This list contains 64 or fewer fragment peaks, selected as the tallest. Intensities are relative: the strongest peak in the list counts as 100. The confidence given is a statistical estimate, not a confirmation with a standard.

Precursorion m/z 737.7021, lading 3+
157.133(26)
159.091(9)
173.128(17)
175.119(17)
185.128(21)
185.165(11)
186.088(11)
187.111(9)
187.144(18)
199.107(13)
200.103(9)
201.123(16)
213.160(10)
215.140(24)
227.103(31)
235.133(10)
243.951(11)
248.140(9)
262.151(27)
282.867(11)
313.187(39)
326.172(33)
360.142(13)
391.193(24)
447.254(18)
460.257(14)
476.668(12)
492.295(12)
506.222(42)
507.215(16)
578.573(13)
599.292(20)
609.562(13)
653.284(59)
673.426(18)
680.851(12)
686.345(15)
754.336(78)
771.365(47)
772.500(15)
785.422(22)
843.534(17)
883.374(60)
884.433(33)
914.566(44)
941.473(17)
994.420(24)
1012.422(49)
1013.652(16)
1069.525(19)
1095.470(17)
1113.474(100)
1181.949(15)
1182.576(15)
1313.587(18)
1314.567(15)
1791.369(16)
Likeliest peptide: LAQFPEVLSLTEETFDESR [99%]
Modifications: none | Explained intensity: 64% | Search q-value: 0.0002 | Protein: TIGR00255 family protein (ANACAC_01880, B0ME85) | Taxon: Anaerostipes caccae | Order not shown by the fragments: L1-A2, P5-E6, S9-L10
Fragment annotation:
- 157.13: a2
- 173.13: internal LS-CO
- 175.12: y1
- 185.13: b2
- 185.17: internal VL-CO
- 187.14: internal LT-CO
- 199.11: internal PE-CO
- 200.10: internal AQ
- 201.12: internal LS
- 213.16: internal VL
- 215.14: internal LT
- 227.10: internal PE
- 262.15: y2
- 313.19: b3
- 326.17: internal PEV
- 360.14: internal TEE
- 391.19: y3
- 460.26: b4
- 506.22: y4
- 653.28: y5
- 686.35: b6
- 754.34: y6
- 785.42: b7
- 883.37: y7
- 994.42: y8-H2O
- 1012.42: y8
- 1095.47: y9-H2O
- 1113.47: y9
- 1313.59: y11

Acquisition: Species in the dataset: Anaerostipes caccae and Pseudoramibacter alactolyticus. Sample details: material: cells; time: mid-exponential phase. The enzyme used for digestion was trypsin. Precursors were fragmented using HCD; instrument: Q Exactive.